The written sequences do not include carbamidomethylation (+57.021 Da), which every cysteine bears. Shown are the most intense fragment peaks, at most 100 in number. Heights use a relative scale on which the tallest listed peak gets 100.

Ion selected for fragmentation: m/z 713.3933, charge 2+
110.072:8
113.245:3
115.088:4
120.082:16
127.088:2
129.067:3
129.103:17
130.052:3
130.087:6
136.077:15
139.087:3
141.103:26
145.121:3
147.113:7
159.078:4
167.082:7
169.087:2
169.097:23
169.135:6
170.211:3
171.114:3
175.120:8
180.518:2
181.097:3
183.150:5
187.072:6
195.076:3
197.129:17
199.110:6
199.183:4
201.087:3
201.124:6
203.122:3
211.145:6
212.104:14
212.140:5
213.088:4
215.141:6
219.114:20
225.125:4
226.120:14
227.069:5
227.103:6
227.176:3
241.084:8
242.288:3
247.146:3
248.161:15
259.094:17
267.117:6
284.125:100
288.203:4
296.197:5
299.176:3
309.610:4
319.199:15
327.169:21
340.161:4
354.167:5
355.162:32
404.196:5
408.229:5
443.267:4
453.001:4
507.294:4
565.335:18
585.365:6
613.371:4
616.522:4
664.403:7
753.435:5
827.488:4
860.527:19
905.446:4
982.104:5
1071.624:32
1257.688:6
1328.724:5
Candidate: PADAPNPVVFVATK
ID confidence: 99%
Intensity explained: 62%; Source protein: Metastasis-associated protein MTA2 (MTA2, O94776); Precursor neutral mass: 1424.772 Da
Marked peaks: 147.113 y1, 248.161 y2, 319.199 y3, 565.335 y5, 664.403 y6, 860.527 y8, 1071.624 y10, 1257.688 y12, 1328.724 y13, 169.097 b2, 284.125 b3, 355.162 b4, 129.103 y1-H2O, 130.087 y1-NH3, 141.103 a2, 327.169 a4, 159.078 int(AD-CO), 169.135 int(PV-CO), 171.114 int(VA), 187.072 int(AD), 197.129 int(PV), 212.104 int(PN), 247.146 int(VF), 296.197 int(PVV), 443.267 int(PVVF), 507.294 int(PNPVV), 613.371 int(PVVFVA), 120.082 immonium F

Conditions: The sample derives from Homo sapiens. Frag. method: HCD.